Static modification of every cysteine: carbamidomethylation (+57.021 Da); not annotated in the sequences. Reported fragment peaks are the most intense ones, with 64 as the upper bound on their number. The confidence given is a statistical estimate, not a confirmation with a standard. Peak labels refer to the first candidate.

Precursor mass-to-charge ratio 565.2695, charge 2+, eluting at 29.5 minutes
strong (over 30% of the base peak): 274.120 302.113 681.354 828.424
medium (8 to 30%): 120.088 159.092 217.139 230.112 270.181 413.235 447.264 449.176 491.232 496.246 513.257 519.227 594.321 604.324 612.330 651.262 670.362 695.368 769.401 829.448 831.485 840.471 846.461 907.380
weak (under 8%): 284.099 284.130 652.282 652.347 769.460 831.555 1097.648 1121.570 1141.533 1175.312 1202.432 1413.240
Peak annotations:
159.092 imm. W
230.112 int. TQ
274.120 a2
284.099 b2-H2O
302.113 b2
449.176 b3
594.321 y5
681.354 y6
828.424 y7
Putative peptide: DWFSFATQK, 99%
Mods: none | Calculated mass: 1128.5240 Da | Precursor mass error: +0.4 ppm | Share of listed intensity explained: 49% | Bond coverage: 3 of 8 | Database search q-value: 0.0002 | Precursor neutral mass: 1128.524 Da | Order taken from the database: D1-W2, F5-K9

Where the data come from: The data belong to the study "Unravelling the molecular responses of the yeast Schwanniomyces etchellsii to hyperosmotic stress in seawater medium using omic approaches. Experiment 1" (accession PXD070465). Recorded for this sample: organism: Schwanniomyces etchellsii; strain: CECT 11406; material: yeast cells. Digestion: trypsin. Run on TripleTOF 6600+.